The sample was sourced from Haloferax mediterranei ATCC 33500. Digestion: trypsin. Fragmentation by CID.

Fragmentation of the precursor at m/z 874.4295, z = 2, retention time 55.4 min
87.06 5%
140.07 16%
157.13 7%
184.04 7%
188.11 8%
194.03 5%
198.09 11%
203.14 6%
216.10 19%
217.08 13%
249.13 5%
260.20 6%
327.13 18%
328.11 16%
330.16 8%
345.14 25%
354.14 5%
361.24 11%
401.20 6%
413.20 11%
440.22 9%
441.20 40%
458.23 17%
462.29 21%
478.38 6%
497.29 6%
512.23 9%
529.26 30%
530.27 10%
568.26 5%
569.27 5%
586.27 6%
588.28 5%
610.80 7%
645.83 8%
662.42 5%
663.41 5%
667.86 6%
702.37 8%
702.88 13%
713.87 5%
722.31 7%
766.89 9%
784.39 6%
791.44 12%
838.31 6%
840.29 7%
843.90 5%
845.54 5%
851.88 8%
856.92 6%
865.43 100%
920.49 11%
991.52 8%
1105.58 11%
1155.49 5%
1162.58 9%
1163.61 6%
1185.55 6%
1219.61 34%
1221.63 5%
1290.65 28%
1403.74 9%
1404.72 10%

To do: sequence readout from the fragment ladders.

The precursor, m/z 874.4295 with charge state 2+, has neutral mass 1746.844 Da.

From a start of water plus a proton (19.018), the y ions read from the C-terminal end:
y2 260.20: +241.18 = a gap that may be K + L/I (this step gives no order)
y3 361.24: +101.04 = T
y4 462.29: +101.05 = T
y6 662.42: +200.13 = a gap that may be L/I + S, or T + V (this step gives no order)
y8 920.49: +258.07 = possibly E + E
y9 991.52: +71.03 = A
y10 1105.58: +114.06 = N
y? 1219.61: +114.03 = possibly N, or G + G
y? 1290.65: +71.04 = A
y? 1403.74: +113.09 = L/I
Mass difference, last y ion to MH+: 344.11 = a stretch of undetermined residues

The b series goes from the N-terminus, and its starting value is a proton (1.007):
b2 216.10: +215.09 = a gap that may be N + T, or Q + S (this step gives no order)
b3 345.14: +129.04 = E
b4 458.23: +113.09 = L/I
b5 529.26: +71.03 = A
b6 586.27: +57.01 = G

Across the two ladders, b 586.27 to the complement of y 1105.58: 57.01 = G

Putting the steps together: [gap 215.09]ELAGGNA[gap 258.07][gap 200.13]TT[gap 241.18]. This is not a full sequence. Leu and Ile weigh the same, so both are written L.

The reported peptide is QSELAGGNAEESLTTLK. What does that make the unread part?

- QS: calculated 215.091, observed 215.09
- EE: calculated 258.085, observed 258.07
- SL: calculated 200.116, observed 200.13
- LK: calculated 241.179, observed 241.18
Peptide mass: 1746.864 Da (calculated).

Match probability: 90%
Peak annotations: 87.06 is N immonium, 188.11 is a2+, 198.09 is b2-H2O+, 216.10 is b2+, 217.08 is internal SE, 260.20 is y2+, 327.13 is b3-H2O+, 328.11 is b3-NH3+, 330.16 is internal SEL, 345.14 is b3+, 361.24 is y3+, 401.20 is internal SELA, 440.22 is b4-H2O+, 441.20 is b4-NH3+, 458.23 is b4+, 462.29 is y4+, 512.23 is b5-NH3+, 529.26 is b5+, 569.27 is b6-NH3+, 586.27 is b6+, 645.83 is y13++, 662.42 is y6+, 702.37 is y14++, 702.88 is y14++ 13C, 766.89 is y15++, 791.44 is y7+, 865.43 is precursor-H2O++, 920.49 is y8+, 991.52 is y9+, 1105.58 is y10+, 1155.49 is b12-H2O+, 1162.58 is y11+, 1219.61 is y12+, 1290.65 is y13+, 1403.74 is y14+